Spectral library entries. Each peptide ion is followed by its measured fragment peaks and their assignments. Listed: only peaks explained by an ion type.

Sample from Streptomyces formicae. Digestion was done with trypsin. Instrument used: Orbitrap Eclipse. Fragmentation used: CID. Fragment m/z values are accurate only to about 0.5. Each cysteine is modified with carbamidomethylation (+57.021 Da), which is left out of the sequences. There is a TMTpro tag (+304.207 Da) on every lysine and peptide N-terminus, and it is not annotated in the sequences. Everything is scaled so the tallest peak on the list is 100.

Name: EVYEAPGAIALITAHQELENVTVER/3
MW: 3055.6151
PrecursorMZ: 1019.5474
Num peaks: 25
434.25 9 b1
504.35 9 y4
533.34 12 b2
677.36 10 y11++
696.40 10 b3
717.43 19 y6
718.46 10 y6 13C
825.47 33 b4
826.51 15 b4 13C
846.46 11 y7
896.48 100 b5
897.48 54 b5 13C
959.61 33 y8
985.54 18 b16++
1050.53 18 b7
1088.60 28 y9
1121.64 20 b8
1199.58 8 y10-NH3
1216.66 32 y10
1228.14 10 b20++
1305.78 11 b10
1353.74 41 y11
1418.80 10 b11
1424.72 18 y12
1525.77 31 y13
Match probability: 99%

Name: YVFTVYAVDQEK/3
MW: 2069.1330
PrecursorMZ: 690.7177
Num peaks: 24
451.34 100 y1
452.33 32 y1 13C
539.31 30 b6++ or a2
575.32 89 b7++
580.43 48 y2
581.43 16 y2 13C
624.32 53 b8++
678.98 7 y9++
681.91 12 b9++
708.46 17 y3
805.47 7 y4-H2O
806.46 14 y4-NH3
810.39 32 b11++
823.49 36 y4
824.52 18 y4 13C
914.59 21 b5
915.60 15 b5 13C
922.54 9 y5
923.57 6 y5 13C
993.63 5 y6
1148.66 10 b7
1247.72 9 b8
1362.77 5 b9
1363.75 5 b9 13C
Match probability: 99%